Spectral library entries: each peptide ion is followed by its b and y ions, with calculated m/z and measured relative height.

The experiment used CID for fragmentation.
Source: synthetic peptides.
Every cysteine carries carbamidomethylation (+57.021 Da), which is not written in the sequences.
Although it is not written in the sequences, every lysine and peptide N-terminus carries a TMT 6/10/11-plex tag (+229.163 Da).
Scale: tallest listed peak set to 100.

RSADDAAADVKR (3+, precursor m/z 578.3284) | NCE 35
175.119 4 y1
237.155 2 b2++
266.692 3 y2++
316.226 63 y3++
330.187 8 b4++
373.740 4 y4++
386.271 10 b1
387.701 9 b5++
423.219 6 b6++
444.777 6 y6++
458.738 10 b7++
473.303 2 b2
480.295 100 y7++
494.256 1 b8++
537.809 89 y8++
544.340 6 b3
551.770 29 b9++
595.322 5 y9++
631.445 6 y3
659.367 39 b4
674.357 29 y11++
746.472 1 y4
774.394 50 b5
779.933 30 b11++
817.509 2 y5
845.431 2 b6
916.469 2 b7
959.584 3 y7
1074.610 2 y8
1102.533 20 b9

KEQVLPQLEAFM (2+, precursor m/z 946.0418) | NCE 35
297.127 1 y2
577.371 4 b6++
587.428 4 b1
610.291 1 y5
641.400 33 b7++
697.942 22 b8++
716.471 7 b2
738.349 1 y6
762.464 91 b9++
797.982 100 b10++
835.402 27 y7
844.529 17 b3
871.516 56 b11++
1056.682 91 b5
1153.734 1 b6
1175.613 1 y10
1281.793 6 b7
1394.877 4 b8
1523.920 1 b9
1594.957 1 b10

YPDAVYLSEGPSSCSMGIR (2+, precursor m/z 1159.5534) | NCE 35
345.224 1 y3
393.234 26 b1
476.265 1 y4
490.286 7 b2
563.297 4 y5
605.313 76 b3
676.350 21 b4
690.816 1 y13++
723.328 7 y6
772.348 1 y14++
775.419 32 b5
810.360 7 y7
821.882 4 y15++
857.400 2 y16++
897.392 1 y8
938.482 29 b6
963.440 8 y18++
994.444 17 y9
1051.466 100 y10
1138.598 11 b8
1180.509 15 y11
1267.641 68 b9
1324.662 10 b10
1380.625 18 y13
1421.715 2 b11
1508.747 3 b12
1543.688 46 y14
1595.779 1 b13
1642.756 12 y15
1713.793 71 y16
1755.810 3 b14
1828.820 3 y17
1925.873 62 y18
1973.882 1 b16

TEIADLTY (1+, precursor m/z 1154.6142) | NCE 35
460.260 12 b2
573.345 13 b3
644.382 12 b4
759.409 100 b5
872.493 47 b6
973.540 53 b7

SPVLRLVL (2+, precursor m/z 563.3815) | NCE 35
231.170 4 y2
317.202 35 b1
344.254 2 y3
391.758 65 b5++
448.300 26 b6++
497.834 73 b7++
500.355 2 y4
513.323 30 b3
613.440 3 y5
626.407 12 b4
782.509 5 b5
809.561 100 y7
895.593 2 b6
994.661 2 b7